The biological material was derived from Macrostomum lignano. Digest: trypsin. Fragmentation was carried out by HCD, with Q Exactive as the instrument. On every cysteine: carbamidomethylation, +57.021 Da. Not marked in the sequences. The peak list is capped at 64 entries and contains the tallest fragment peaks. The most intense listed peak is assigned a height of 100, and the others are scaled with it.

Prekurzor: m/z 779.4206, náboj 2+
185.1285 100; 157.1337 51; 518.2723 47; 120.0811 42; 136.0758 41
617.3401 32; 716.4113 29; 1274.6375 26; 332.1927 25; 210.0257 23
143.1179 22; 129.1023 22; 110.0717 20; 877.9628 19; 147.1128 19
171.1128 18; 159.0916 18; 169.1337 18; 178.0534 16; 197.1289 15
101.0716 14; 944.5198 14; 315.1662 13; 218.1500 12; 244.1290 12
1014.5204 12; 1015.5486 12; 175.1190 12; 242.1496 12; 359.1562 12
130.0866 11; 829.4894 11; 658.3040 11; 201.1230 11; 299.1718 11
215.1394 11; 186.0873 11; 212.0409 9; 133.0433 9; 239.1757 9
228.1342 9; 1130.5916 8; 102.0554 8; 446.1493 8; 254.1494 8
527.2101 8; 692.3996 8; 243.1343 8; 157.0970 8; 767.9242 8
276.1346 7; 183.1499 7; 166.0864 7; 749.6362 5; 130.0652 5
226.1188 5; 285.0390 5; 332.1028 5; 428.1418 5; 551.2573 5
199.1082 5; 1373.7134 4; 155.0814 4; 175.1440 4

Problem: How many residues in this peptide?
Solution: The peptide is 15 residues long.

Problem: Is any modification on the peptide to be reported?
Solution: No, none to report.

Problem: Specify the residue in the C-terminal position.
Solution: Lysine, written K.

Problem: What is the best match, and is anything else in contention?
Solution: IAVGSDADIVVWNAK [99%]

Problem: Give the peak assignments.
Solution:
b2	185.1285
a2	157.1337
y4	518.2723
y5	617.3401
y6	716.4113
y12	1274.6375
y3	332.1927
int. AV-CO	143.1179
y1-H2O	129.1023
y1	147.1128
int. AV	171.1128
immonium W	159.0916
y8	944.5198
y3-NH3	315.1662
y2	218.1500
int. VGS	244.1290
y9	1015.5486
int. VGSD	359.1562
y1-NH3	130.0866
y7	829.4894
y2-NH3	201.1230
int. NA	186.0873
int. AVG	228.1342
y10	1130.5916
int. VG	157.0970
int. VGS-H2O	226.1188
y13	1373.7134

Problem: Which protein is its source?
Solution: dihydropyrimidinase (BOX15_Mlig032114g5, A0A267DVC6), residues 407 to 421 (shared; other genes: 4).

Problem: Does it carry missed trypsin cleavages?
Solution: Zero missed sites.

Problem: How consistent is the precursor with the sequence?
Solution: The theoretical m/z is 779.4172, which gives an error of +4.4 ppm.